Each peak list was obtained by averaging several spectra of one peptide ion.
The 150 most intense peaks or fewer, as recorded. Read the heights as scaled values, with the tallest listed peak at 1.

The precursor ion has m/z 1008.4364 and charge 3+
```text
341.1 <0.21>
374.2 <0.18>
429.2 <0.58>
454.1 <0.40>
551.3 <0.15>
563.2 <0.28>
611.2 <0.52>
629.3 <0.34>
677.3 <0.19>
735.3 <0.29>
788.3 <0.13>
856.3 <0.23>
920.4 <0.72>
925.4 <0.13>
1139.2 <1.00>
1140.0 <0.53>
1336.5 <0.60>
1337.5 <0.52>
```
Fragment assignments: y7 (677.3); y10 +GEG (920.4); y14 (1336.5); y23++ (1139.2); b4 (429.2); b12++ (629.3); y14 isotope (1337.5)
ID: VEVTVSMPN[Deamidated]LEGGPEFGDEDGEGDGESAAK (prob. 60%)

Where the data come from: Sample: Zea mays. Fragmentation was done with HCD. Low-resolution MS/MS; allow 0.5 m/z on fragment masses.